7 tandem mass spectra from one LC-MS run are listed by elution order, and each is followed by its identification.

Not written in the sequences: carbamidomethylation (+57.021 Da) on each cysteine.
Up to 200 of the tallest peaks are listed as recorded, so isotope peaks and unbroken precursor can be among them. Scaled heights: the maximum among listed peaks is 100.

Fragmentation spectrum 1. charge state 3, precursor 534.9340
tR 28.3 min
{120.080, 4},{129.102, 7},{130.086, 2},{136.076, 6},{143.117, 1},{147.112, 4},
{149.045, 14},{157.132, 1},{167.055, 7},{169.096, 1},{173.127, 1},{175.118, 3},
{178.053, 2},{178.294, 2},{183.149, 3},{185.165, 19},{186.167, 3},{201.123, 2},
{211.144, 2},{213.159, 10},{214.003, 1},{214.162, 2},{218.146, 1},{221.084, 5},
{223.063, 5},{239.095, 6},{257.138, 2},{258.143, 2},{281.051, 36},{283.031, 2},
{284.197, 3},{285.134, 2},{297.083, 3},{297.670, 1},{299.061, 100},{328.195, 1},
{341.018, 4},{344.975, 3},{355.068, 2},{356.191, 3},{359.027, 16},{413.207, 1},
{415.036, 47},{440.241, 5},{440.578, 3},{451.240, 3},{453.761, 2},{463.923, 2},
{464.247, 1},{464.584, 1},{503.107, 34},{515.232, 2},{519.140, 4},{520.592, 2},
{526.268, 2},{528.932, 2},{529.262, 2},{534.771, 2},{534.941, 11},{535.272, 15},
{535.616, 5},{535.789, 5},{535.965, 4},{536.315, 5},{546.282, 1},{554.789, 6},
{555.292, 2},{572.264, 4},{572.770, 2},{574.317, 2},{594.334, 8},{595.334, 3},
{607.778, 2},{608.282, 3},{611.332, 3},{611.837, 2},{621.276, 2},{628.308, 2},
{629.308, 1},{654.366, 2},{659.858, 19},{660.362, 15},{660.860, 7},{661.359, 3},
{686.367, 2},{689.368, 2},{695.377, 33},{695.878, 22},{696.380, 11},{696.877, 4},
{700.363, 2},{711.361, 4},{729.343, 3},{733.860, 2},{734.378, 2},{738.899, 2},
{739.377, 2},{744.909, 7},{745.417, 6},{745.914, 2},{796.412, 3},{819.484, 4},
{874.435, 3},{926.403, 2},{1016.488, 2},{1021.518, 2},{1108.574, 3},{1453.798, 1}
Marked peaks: y1 +K 147.11, y5 574.32, y6++ +H 356.19, y7 +Y 874.44, b2 +HF 285.13, b5 +ETL 628.31, b9++ 572.26, b10++ +A 607.78, y1-H2O 129.10, y1-NH3 130.09, y2-H2O 258.14, a2 257.14, parent-H2O+++ 528.93, parent-NH3+++ 529.26, immonium F 120.08, immonium Y 136.08, b9++ M+1 572.77, b5 M+1 629.31
Possible sequences:
* HFETLTYHNAIEK, probable
Modifications: none
Cleavages seen: 8 of 12

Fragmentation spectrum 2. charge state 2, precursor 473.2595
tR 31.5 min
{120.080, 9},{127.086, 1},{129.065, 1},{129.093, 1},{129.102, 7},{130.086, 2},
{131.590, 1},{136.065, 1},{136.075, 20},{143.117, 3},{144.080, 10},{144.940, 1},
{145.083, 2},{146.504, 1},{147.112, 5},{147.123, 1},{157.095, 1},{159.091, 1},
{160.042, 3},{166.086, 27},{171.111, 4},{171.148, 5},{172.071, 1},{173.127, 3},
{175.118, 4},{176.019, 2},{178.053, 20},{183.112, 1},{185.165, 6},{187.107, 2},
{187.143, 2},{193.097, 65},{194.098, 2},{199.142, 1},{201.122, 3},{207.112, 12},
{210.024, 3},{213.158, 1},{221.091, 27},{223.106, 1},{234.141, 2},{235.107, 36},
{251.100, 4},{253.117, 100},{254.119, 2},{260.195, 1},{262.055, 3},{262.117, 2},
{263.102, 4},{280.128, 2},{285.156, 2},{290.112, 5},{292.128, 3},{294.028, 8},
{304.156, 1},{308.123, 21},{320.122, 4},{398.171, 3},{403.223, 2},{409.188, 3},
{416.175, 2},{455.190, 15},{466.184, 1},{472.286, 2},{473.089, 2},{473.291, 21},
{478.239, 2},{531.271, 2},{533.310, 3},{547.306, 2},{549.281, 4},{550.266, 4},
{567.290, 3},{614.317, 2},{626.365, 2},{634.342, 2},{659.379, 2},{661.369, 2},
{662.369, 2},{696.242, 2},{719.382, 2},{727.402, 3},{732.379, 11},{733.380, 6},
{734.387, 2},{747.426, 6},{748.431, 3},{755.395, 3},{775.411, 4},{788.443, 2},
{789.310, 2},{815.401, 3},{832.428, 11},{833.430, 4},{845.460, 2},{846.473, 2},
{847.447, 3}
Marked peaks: y1 +K 147.11, y2 +L 260.20, y4 +SW 533.31, y5 +Q 661.37, y6 +N 775.41, y7 +G 832.43, b2 +LG 171.11, b3 +N 285.16, y1-H2O 129.10, y1-NH3 130.09, y7-NH3 815.40, a2 143.12, immonium W 159.09, y7 M+1 833.43
Possible sequences:
* LGNQSWLK, probable
Modifications: none
Cleavages seen: 6 of 7

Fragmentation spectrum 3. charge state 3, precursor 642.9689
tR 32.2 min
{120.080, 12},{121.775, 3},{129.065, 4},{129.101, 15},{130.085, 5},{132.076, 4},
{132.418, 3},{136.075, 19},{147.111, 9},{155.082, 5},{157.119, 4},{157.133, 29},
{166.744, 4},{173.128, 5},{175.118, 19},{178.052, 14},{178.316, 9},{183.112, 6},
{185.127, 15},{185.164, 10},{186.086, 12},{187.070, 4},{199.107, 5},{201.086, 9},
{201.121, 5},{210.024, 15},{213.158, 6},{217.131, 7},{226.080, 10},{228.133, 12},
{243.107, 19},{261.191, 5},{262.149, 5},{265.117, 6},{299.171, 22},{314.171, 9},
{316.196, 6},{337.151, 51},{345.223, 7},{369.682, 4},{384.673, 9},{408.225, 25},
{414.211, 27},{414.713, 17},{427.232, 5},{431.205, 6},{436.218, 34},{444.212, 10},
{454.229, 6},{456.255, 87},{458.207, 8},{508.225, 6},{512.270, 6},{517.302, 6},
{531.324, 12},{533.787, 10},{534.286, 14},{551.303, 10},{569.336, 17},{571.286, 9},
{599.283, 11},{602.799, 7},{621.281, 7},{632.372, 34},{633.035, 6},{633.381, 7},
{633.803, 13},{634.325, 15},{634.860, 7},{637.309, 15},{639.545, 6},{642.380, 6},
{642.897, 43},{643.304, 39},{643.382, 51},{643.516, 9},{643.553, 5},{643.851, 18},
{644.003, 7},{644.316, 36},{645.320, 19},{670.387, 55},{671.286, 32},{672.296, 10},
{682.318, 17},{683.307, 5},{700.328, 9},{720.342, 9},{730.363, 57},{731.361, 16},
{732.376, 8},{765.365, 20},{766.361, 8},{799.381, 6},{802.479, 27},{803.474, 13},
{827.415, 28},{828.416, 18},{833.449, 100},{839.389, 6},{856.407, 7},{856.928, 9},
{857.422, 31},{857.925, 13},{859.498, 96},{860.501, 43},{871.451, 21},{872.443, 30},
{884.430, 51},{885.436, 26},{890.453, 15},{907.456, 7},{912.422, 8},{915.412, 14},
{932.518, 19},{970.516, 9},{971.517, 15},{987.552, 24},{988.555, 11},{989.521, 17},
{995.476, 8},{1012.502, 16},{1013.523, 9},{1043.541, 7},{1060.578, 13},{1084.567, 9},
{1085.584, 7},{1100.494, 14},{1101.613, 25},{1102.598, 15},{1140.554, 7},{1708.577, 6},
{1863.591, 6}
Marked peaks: y1 +R 175.12, y2 +S 262.15, y6 730.36, y7 +P 827.42, y7++ 414.21, y8 +G 884.43, y9 +Q 1012.50, b6 671.29, b7++ +P 384.67, b8 +F 915.41, b8++ 458.21, b10 +QG 1100.49, b11++ +P 599.28, y9-NH3 995.48, y10-H2O++ 571.29, immonium F 120.08, immonium Y 136.08, y7++ M+1 414.71, b6 M+1 672.30, y6 M+1 731.36, y7 M+1 828.42, y8 M+1 885.44
Possible sequences:
* YGQHGQPFQGPPGWQSR, confident
Modifications: none
Cleavages seen: 8 of 16

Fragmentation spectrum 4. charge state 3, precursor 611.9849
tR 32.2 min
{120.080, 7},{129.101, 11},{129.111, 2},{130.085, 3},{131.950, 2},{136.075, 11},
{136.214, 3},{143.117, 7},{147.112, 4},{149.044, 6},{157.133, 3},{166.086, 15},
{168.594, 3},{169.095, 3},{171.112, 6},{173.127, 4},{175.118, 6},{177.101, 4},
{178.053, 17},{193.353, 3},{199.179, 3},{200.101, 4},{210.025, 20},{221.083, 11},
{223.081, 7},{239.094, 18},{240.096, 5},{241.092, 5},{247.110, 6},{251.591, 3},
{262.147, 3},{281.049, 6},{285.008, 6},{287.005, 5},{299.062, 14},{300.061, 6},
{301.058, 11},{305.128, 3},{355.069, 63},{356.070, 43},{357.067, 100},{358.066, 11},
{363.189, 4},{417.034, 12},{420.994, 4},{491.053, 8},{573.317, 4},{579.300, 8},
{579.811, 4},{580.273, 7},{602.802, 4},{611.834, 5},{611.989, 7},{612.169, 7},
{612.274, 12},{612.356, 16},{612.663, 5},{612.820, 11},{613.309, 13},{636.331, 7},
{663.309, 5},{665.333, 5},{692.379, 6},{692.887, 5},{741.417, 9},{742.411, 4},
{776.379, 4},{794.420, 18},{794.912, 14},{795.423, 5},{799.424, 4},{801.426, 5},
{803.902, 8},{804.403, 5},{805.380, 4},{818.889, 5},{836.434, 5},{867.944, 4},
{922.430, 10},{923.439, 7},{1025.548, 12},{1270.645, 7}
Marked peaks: y1 +K 147.11, y3 +TD 363.19, y5 +PI 573.32, y7 +PA 741.42, y13 1270.65, y14++ +I 692.38, y16++ +GF 794.42, y17++ +M[Oxidation] 867.94, b2 +VM[Oxidation] 247.11, y1-H2O 129.10, y1-NH3 130.09, immonium F 120.08, y14++ M+1 692.89
Possible sequences:
* VM[Oxidation]GFIGGTADKPAPITDK, probable
Modifications: oxidation on M2
Cleavages seen: 8 of 17

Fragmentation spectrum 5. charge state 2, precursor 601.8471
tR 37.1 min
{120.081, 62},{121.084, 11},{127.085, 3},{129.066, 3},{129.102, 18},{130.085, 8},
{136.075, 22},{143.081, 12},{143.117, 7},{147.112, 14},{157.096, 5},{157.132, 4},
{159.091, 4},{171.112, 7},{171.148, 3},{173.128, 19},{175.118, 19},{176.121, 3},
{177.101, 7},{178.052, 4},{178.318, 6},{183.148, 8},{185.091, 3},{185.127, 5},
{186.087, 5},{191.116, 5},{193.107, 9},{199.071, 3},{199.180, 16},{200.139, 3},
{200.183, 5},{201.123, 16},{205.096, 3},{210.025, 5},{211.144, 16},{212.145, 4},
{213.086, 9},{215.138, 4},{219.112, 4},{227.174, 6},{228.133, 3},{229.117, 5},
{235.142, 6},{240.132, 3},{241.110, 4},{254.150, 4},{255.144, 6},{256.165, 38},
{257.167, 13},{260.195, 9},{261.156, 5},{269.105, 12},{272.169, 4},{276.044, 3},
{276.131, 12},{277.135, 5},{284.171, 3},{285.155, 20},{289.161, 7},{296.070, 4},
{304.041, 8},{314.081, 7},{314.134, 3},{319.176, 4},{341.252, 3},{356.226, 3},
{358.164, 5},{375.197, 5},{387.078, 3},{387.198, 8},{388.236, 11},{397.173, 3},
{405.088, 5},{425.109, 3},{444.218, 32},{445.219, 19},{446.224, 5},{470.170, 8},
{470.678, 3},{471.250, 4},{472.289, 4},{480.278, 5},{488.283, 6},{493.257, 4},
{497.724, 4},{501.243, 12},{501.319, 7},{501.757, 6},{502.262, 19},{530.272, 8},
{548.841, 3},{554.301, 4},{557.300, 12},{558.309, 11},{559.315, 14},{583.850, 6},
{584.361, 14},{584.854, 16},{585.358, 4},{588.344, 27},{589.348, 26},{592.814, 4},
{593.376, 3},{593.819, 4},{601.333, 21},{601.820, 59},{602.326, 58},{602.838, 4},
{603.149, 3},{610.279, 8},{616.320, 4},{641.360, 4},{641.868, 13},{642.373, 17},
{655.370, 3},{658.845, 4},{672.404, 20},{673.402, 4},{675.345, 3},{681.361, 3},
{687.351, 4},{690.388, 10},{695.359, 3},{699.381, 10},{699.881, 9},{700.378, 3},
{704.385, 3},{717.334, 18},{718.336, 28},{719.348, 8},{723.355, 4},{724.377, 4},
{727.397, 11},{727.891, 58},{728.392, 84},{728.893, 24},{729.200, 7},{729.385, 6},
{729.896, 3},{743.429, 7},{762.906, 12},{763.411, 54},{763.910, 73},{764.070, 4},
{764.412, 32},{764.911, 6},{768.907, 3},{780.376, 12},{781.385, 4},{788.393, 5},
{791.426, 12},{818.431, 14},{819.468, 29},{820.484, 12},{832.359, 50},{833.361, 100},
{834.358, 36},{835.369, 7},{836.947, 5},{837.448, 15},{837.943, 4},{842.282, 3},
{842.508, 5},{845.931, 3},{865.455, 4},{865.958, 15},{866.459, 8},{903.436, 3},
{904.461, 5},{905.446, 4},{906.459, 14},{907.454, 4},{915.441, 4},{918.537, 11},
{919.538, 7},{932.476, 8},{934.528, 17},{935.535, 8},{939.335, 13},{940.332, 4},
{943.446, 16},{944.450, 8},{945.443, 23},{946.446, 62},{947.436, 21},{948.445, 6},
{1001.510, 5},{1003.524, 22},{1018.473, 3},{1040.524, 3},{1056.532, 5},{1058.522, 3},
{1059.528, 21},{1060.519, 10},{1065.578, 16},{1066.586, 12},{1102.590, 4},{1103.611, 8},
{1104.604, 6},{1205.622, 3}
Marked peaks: y1 +K 147.11, y2 +N 261.16, y3 +N 375.20, y4 +I 488.28, y5 +A 559.32, y6 +I 672.40, y7 +F 819.47, y8 +V 918.54, y10 +GQ 1103.61, b2 +VG 157.10, b3 +Q 285.16, y1-NH3 130.09, y3-NH3 358.16, y4-NH3 471.25, y6-NH3 655.37, a2 129.10, immonium F 120.08, immonium F M+1 121.08, y6 M+1 673.40, y8 M+1 919.54
Possible sequences:
* VGQVFIAINNK, probable
Modifications: none
Cleavages seen: 10 of 10

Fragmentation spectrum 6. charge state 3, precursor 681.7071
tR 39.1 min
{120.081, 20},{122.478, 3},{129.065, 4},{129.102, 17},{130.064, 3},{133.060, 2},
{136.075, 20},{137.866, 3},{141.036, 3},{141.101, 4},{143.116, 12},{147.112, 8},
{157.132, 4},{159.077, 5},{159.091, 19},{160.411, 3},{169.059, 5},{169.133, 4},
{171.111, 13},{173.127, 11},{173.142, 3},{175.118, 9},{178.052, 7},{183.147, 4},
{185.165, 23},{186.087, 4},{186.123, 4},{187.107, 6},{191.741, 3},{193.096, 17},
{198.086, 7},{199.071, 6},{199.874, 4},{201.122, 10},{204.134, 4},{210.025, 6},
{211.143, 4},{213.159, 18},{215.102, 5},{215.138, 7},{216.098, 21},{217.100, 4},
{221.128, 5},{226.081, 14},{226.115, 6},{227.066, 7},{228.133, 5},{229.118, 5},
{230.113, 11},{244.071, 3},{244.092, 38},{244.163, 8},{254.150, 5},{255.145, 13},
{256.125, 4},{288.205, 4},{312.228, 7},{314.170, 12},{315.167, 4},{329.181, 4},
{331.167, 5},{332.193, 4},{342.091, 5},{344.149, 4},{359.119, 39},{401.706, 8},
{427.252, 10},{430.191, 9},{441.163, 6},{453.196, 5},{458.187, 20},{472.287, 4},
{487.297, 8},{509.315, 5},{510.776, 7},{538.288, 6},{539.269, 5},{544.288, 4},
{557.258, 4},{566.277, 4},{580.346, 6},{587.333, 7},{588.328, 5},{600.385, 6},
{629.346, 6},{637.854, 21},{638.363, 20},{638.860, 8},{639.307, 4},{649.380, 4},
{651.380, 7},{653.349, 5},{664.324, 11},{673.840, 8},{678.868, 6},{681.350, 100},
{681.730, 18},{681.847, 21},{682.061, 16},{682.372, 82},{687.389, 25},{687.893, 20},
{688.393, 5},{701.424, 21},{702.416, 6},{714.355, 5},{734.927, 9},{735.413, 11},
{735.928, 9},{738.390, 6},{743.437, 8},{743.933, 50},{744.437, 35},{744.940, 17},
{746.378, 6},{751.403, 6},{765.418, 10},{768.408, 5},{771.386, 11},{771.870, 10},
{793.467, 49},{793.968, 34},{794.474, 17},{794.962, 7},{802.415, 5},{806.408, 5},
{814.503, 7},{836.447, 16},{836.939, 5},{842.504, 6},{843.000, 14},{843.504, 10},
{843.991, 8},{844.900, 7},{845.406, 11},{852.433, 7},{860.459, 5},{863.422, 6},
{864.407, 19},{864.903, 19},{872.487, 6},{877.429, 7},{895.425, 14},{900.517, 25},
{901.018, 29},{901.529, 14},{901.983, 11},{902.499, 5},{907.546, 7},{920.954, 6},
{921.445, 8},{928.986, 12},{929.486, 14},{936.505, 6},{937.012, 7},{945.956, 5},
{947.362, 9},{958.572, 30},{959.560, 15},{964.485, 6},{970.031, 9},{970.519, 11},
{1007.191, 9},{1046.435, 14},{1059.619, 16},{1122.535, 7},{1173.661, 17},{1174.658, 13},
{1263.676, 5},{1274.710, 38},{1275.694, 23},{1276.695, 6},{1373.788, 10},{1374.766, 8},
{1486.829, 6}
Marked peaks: y1 +K 147.11, y2 +P 244.16, y4 +SR 487.30, y5 +L 600.39, y6 +T 701.42, y7 +L 814.50, y9 +GS 958.57, y10 +T 1059.62, y11 +N 1173.66, y11++ 587.33, y12 +T 1274.71, y12++ 637.85, y13 +V 1373.79, y13++ 687.39, y14 +L 1486.83, y14++ 743.93, y15++ +V 793.47, y16++ +V 843.00, y17++ +D 900.52, b2 +NE 244.09, b3 +D 359.12, b4 +V 458.19, b5 +V 557.26, y1-H2O 129.10, y12-NH3++ 629.35, y13-NH3++ 678.87, y14-H2O++ 734.93, y14-NH3++ 735.41, b2-H2O 226.08, b2-NH3 227.07, b3-NH3 342.09, b4-NH3 441.16, b7-H2O 751.40, b8-H2O 852.43, a2 216.10, a4 430.19, TG internal 159.08, VT-CO internal 173.13, VL-CO internal 185.17, DV-CO internal 187.11, VT internal 201.12, VL internal 213.16, DV internal 215.10, LT internal 215.14, VVL internal 312.23, DVV internal 314.17, VTN internal 315.17, DVVL internal 427.25, a2 M+1 217.10, y13++ M+1 687.89, y13++ M+2 688.39, y14++ M+1 744.44, y14++ M+2 744.94, y15++ M+1 793.97, y15++ M+2 794.47, y16++ M+1 843.50, y17++ M+1 901.02, y11 M+1 1174.66
Possible sequences:
* NEDVVLVTNTGSLTLSRPK, confident
Modifications: none
Cleavages seen: 15 of 18

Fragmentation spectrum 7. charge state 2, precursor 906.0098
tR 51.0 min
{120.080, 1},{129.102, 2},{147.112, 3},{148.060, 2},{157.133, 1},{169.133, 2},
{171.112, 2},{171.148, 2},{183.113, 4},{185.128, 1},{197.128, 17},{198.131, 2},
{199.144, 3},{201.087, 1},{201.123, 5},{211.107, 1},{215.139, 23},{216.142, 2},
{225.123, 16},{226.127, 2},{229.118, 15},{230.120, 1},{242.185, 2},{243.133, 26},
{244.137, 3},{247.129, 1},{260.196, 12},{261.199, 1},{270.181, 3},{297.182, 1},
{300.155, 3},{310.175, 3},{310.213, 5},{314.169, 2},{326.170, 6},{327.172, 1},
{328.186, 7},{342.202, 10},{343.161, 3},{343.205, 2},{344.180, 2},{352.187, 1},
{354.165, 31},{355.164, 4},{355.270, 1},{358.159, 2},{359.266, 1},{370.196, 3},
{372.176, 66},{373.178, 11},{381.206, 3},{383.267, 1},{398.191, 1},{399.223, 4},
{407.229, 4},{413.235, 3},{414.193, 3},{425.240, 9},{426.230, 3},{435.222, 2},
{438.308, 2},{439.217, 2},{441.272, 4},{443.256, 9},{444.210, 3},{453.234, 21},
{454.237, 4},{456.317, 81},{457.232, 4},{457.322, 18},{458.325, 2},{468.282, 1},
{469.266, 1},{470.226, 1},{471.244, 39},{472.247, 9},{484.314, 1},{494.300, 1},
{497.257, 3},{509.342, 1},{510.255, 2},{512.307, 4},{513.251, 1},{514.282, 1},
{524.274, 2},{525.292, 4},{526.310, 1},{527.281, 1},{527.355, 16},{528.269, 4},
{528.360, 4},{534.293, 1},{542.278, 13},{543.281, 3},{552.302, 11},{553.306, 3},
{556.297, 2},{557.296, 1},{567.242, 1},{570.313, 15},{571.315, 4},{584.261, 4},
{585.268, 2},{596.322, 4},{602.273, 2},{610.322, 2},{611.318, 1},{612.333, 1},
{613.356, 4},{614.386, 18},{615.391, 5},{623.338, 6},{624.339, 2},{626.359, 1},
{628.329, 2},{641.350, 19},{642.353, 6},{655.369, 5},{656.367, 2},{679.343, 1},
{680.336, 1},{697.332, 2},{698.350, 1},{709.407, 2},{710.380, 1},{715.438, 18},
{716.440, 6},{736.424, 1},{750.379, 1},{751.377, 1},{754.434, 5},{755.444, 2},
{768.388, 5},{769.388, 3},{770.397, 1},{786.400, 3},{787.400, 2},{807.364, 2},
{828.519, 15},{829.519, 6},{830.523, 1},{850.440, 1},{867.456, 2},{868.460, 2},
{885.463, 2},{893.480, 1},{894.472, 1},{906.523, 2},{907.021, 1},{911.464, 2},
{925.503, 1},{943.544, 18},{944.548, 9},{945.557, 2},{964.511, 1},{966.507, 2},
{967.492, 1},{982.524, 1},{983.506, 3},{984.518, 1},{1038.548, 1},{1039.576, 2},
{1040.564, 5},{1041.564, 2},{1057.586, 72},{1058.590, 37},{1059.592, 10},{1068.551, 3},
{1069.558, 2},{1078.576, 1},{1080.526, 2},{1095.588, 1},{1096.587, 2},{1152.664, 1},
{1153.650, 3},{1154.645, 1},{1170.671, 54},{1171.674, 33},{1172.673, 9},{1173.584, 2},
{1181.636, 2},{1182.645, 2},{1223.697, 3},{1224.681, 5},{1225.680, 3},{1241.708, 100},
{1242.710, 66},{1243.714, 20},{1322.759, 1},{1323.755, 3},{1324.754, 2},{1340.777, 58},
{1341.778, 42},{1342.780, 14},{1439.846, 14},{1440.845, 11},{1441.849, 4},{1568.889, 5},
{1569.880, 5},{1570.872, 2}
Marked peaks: y1 +K 147.11, y2 +L 260.20, y3 +V 359.27, y4 +P 456.32, y5 +A 527.36, y6 +S 614.39, y7 +T 715.44, y8 +L 828.52, y9 +D 943.54, y10 +N 1057.59, y11 +I 1170.67, y12 +A 1241.71, y13 +V 1340.78, y14 +V 1439.85, y15 +E 1568.89, b2 +EL 243.13, b3 +E 372.18, b4 +V 471.24, b5 +V 570.31, b6 +A 641.35, b7 +I 754.43, b9 +ND 983.51, b10 +L 1096.59, y1-H2O 129.10, y2-H2O 242.19, y4-H2O 438.31, y10-H2O 1039.58, y10-NH3 1040.56, y11-H2O 1152.66, y11-NH3 1153.65, y12-H2O 1223.70, y12-NH3 1224.68, y13-H2O 1322.76, y13-NH3 1323.76, b2-H2O 225.12, b3-H2O 354.17, b4-H2O 453.23, b5-H2O 552.30, b6-H2O 623.34, b7-H2O 736.42, b10-H2O 1078.58, a2 215.14, a3 344.18, a6 613.36, AI-CO internal 157.13, PV-CO internal 169.13, VA internal 171.11, VV-CO internal 171.15, AI internal 185.13, PV internal 197.13, VV internal 199.14, EV-CO internal 201.12, EV-H2O internal 211.11, EV internal 229.12, VVA internal 270.18, EVV-H2O internal 310.18, PVL internal 310.21, EVV internal 328.19, LEV internal 342.20, IND internal 343.16, VVAI internal 383.27, EVVA internal 399.22, LEVV internal 441.27, NDLT internal 444.21, PV internal M+1 198.13, a2 M+1 216.14, b2-H2O M+1 226.13, EV internal M+1 230.12, b2 M+1 244.14, y2 M+1 261.20, LEV internal M+1 343.21, b3 M+1 373.18, b4-H2O M+1 454.24, y4 M+1 457.32, y4 M+2 458.33, b4 M+1 472.25, y5 M+1 528.36, b5-H2O M+1 553.31, b5 M+1 571.32, y6 M+1 615.39, b6-H2O M+1 624.34, b6 M+1 642.35, y7 M+1 716.44, b7 M+1 755.44, y8 M+1 829.52, y8 M+2 830.52, y9 M+1 944.55, y9 M+2 945.56, b9 M+1 984.52, y10-NH3 M+1 1041.56, y10 M+1 1058.59, y10 M+2 1059.59, y11-NH3 M+1 1154.65, y11 M+1 1171.67, y11 M+2 1172.67, y12-NH3 M+1 1225.68, y12 M+1 1242.71, y12 M+2 1243.71, y13-NH3 M+1 1324.75, y13 M+1 1341.78, y13 M+2 1342.78, y14 M+1 1440.85, y14 M+2 1441.85, y15 M+1 1569.88, y15 M+2 1570.87
Possible sequences:
* ELEVVAINDLTSAPVLK, confident
Modifications: none
Cleavages seen: 15 of 16

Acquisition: Enzyme: trypsin. Instrument used: LTQ Orbitrap Elite. Fragmentation used: HCD.